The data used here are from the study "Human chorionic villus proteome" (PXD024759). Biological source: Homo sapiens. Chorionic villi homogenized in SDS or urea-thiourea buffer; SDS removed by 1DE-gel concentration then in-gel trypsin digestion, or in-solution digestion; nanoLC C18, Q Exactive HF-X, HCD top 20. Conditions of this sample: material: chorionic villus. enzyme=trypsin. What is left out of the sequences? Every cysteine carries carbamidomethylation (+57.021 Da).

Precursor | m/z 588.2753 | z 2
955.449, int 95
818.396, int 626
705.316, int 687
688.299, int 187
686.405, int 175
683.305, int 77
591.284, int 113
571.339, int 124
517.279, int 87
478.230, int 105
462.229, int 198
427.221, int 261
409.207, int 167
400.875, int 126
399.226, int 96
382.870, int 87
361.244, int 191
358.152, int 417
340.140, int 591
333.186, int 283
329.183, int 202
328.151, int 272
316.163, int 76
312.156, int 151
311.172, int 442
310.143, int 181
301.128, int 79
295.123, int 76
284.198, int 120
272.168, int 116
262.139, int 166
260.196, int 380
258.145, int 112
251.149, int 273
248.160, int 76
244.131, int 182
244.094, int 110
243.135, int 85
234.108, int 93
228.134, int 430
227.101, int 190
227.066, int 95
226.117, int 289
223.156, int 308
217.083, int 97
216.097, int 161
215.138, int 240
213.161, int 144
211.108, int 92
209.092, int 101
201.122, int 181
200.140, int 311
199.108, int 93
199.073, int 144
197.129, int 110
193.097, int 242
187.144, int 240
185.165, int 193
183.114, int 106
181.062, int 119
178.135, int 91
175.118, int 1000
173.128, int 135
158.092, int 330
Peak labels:
mz,ion
175.118,y1
333.186,y3
462.229,y4
705.316,y6
818.396,y7
955.449,y8
478.230,y8 2+
358.152,b3
158.092,y1-NH3
316.163,y3-NH3
688.299,y6-NH3
340.140,b3-H2O
193.097,a2
Top hit: GYHLNEEGTR
Estimated probability: 0.99
PTMs: none
Elemental formula: C49H74N16O18
Error: -0.6 ppm
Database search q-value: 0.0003
Protein: Fibulin-1 (FBLN1, P23142)
Position in protein: 344-353
Species: Homo sapiens
Neutral mass: 1174.536 Da
Order taken from the database: G1-Y2, N5-E6, G8-T9